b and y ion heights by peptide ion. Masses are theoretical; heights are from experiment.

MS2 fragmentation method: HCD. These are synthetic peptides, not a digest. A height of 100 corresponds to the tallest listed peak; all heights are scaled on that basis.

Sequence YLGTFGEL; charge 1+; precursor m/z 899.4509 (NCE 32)
-----
132.102;6 <y1>
261.145;13 <y2>
277.155;100 <b2>
318.166;22 <y3>
334.176;37 <b3>
465.234;36 <y4>
566.282;8 <y5>
582.292;11 <b5>
623.304;8 <y6>
639.314;5 <b6>
736.388;5 <y7>
768.356;11 <b7>
-----

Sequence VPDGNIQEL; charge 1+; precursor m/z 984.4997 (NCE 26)
-----
132.102;1 <y1>
197.128;6 <b2>
369.177;2 <b4>
389.203;11 <y3>
483.220;40 <b5>
596.304;100 <b6>
673.352;5 <y6>
724.362;62 <b7>
788.378;4 <y7>
853.405;78 <b8>
885.431;57 <y8>
-----

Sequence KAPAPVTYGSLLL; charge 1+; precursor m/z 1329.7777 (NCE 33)
-----
200.139;11 <b2>
245.186;5 <y2>
297.192;9 <b3>
368.229;44 <b4>
465.282;10 <b5>
564.350;89 <b6>
665.398;75 <b7>
766.435;22 <y7>
828.461;90 <b8>
885.483;31 <b9>
962.556;86 <y9>
972.515;52 <b10>
1033.593;7 <y10>
1085.599;100 <b11>
1130.646;84 <y11>
1198.683;91 <b12>
1201.683;16 <y12>
-----

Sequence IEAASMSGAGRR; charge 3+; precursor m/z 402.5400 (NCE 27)
-----
175.119;2 <y1>
243.134;12 <b2>
314.171;1 <b3>
367.690;2 <y7++>
411.206;8 <y8++>
446.725;14 <y9++>
482.243;100 <y10++>
546.764;60 <y11++>
603.332;2 <y6>
-----

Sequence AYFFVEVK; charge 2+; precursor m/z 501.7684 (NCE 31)
-----
147.113;9 <y1>
235.108;37 <b2>
246.181;27 <y2>
375.224;13 <y3>
382.176;4 <b3>
384.718;5 <y6++>
466.250;1 <y7++>
474.292;29 <y4>
621.361;51 <y5>
768.429;100 <y6>
931.492;7 <y7>
-----

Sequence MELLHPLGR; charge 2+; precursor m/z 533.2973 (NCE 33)
-----
175.119;4 <y1>
232.140;4 <y2>
261.090;56 <b2>
290.172;25 <y5++>
345.224;3 <y3>
346.714;6 <y6++>
374.174;39 <b3>
403.256;14 <y7++>
442.277;100 <y4>
467.777;8 <y8++>
487.258;3 <b4>
579.336;64 <y5>
624.317;9 <b5>
692.420;26 <y6>
805.504;21 <y7>
834.454;1 <b7>
934.547;7 <y8>
-----

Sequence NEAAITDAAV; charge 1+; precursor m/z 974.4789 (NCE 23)
-----
244.093;6 <b2>
315.130;14 <b3>
386.167;64 <b4>
476.235;10 <y5>
499.251;50 <b5>
589.319;11 <y6>
600.299;19 <b6>
660.356;8 <y7>
715.326;26 <b7>
731.393;4 <y8>
786.363;67 <b8>
857.400;100 <b9>
-----

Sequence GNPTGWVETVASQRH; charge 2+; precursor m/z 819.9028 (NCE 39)
-----
156.077;48 <y1>
172.072;23 <b2>
269.124;12 <b3>
370.172;7 <b4>
427.194;5 <b5>
440.236;8 <y3>
527.268;26 <y4>
598.306;52 <y5>
613.273;6 <b6>
697.374;27 <y6>
712.341;3 <b7>
798.422;59 <y7>
927.464;100 <y8>
1026.533;86 <y9>
1212.612;25 <y10>
1269.633;45 <y11>
1370.681;21 <y12>
1467.734;4 <y13>
-----

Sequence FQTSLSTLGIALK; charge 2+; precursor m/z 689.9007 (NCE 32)
-----
147.113;14 <y1>
260.197;14 <y2>
276.134;71 <b2>
331.234;20 <y3>
377.182;13 <b3>
444.318;3 <y4>
464.214;2 <b4>
501.340;22 <y5>
614.424;12 <y6>
715.471;15 <y7>
802.503;51 <y8>
915.587;22 <y9>
1002.619;36 <y10>
1103.667;100 <y11>
-----

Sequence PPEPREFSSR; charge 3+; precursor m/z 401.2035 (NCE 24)
-----
324.155;4 <b3>
439.728;36 <y7++>
504.249;4 <y8++>
552.775;100 <y9++>
-----

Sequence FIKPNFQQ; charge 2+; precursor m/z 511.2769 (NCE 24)
-----
147.076;57 <y1>
261.160;43 <b2>
275.135;8 <y2>
389.255;9 <b3>
422.203;4 <y3>
438.242;26 <b7++>
600.350;4 <b5>
633.299;40 <y5>
747.419;22 <b6>
761.394;100 <y6>
874.478;7 <y7>
875.477;61 <b7>
-----